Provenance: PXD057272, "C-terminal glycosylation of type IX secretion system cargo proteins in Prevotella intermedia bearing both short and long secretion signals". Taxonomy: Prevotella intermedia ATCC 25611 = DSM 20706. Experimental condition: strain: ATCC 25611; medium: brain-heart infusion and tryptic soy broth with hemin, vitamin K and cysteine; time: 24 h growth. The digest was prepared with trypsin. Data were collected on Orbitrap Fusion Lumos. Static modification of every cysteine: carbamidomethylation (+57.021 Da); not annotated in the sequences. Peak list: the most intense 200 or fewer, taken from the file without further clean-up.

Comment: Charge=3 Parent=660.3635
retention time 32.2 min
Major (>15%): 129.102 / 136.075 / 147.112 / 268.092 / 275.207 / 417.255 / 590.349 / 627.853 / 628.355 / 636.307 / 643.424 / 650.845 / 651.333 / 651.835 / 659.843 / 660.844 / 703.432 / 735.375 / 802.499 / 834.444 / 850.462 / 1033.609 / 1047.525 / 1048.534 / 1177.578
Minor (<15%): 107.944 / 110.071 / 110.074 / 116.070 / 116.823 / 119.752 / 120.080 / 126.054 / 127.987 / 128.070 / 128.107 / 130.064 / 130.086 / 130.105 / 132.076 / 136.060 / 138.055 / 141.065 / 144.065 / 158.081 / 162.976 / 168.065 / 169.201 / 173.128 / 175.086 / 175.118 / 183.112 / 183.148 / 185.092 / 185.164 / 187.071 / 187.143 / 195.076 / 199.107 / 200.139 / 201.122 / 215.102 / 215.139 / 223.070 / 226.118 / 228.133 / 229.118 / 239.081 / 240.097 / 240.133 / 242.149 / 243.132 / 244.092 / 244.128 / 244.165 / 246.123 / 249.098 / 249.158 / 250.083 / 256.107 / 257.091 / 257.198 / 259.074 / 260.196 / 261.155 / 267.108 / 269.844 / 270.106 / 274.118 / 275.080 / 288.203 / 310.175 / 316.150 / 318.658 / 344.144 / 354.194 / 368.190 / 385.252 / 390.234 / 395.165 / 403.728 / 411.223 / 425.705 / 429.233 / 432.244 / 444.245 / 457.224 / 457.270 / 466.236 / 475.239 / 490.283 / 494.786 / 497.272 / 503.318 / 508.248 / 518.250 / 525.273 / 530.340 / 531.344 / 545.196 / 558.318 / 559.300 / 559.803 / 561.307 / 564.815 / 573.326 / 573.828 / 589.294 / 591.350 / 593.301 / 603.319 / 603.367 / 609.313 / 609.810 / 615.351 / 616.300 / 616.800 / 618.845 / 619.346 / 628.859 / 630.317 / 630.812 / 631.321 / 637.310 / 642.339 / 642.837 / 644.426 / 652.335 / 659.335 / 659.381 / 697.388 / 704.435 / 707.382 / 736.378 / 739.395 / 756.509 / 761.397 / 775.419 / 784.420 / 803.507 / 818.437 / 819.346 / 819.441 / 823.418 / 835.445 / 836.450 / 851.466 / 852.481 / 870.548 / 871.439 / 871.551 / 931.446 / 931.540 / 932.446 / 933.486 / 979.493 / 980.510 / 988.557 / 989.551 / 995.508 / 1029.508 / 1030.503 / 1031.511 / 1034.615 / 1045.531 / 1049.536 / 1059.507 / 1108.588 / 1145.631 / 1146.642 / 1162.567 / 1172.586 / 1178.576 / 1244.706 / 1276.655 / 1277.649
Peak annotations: 147.112 -> y1+ | 275.207 -> y2+ | 390.234 -> y3+ | 503.318 -> y4+ | 590.349 -> y5+ | 703.432 -> y6+ | 802.499 -> y7+ | 1145.631 -> y10+ | 573.326 -> y10++ | 1244.706 -> y11+ | 242.149 -> b2+ | 508.248 -> b4+ | 636.307 -> b5+ | 318.658 -> b5++ | 735.375 -> b6+ | 368.190 -> b6++ | 834.444 -> b7+ | 1177.578 -> b10+ | 589.294 -> b10++ | 1276.655 -> b11+ | 129.102 -> y1-H2O+ | 130.086 -> y1-NH3+ | 257.198 -> y2-H2O+ | 564.815 -> y10-NH3++ | 630.317 -> b11-NH3++ | 707.382 -> a6+ | 316.150 -> int SID | 344.144 -> int E[Methyl]GE[Methyl] | 395.165 -> int QEH | 429.233 -> int ISID | 444.245 -> int SIDK | 110.071 -> Imm-H | 130.105 -> y1-H2O+ 13C | 573.828 -> y10++ 13C | 591.350 -> y5+ 13C | 637.310 -> b5+ 13C | 704.435 -> y6+ 13C | 736.378 -> b6+ 13C | 803.507 -> y7+ 13C | 835.445 -> b7+ 13C | 836.450 -> b7+ 13C2 | 1146.642 -> y10+ 13C | 1178.576 -> b10+ 13C | 1277.649 -> b11+ 13C
ID: IQEHQVVE[Methyl]GE[Methyl]VISIDKK
Est. probability: 0.90
Mods: methylation on E8 and methylation on E10
Calculated monoisotopic mass: 1978.0735 Da
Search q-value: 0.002
Observed mass: 1978.069 Da
Stretches of unproven order: I1-Q2, E3-H4, E8-E10